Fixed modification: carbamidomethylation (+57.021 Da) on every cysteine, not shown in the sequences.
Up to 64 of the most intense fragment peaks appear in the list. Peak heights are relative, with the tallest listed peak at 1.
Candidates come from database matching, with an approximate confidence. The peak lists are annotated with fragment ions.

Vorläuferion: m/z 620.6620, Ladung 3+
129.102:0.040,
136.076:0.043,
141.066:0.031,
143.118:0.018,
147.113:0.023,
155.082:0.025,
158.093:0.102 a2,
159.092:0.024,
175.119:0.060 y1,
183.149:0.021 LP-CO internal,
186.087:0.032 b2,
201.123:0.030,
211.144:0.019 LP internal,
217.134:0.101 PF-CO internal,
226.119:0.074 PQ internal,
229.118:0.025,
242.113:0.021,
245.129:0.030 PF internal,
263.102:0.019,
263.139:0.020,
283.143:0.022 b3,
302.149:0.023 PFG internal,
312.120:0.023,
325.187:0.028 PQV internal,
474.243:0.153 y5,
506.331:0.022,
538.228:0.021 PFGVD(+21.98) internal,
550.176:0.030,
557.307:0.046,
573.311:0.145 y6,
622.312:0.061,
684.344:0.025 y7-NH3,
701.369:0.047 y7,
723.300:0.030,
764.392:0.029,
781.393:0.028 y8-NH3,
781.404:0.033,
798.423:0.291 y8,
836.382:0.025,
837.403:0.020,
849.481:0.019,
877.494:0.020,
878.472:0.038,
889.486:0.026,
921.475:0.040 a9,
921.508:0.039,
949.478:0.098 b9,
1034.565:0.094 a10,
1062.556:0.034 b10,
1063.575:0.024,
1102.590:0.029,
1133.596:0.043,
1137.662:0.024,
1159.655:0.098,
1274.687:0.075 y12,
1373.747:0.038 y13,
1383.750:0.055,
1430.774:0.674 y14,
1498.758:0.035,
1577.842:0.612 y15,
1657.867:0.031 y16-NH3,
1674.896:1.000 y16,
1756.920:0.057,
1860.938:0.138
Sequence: NAPFGVDLLLPQVGGNAR and a sodium ion in place of a proton (+21.982 Da), position not fixed by the fragments
Match probability: 90%
Organism: Sordaria macrospora
Precursor neutral mass: 1858.964 Da

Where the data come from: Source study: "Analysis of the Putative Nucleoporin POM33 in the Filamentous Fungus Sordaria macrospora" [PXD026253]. Sample species: Sordaria macrospora. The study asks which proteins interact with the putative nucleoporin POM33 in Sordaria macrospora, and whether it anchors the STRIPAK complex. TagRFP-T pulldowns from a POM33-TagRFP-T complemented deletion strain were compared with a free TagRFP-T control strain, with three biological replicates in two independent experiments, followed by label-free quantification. Recorded for this sample: material: mycelium; medium: biomalt maize medium (BMM), liquid; time: 3 days growth; extract: anti-TagRFP-T pulldown, in-gel tryptic digest. The enzyme used for digestion was trypsin. Acquired on Q Exactive HF. Fragments with a clear isotope pattern were recalculated as singly charged ions.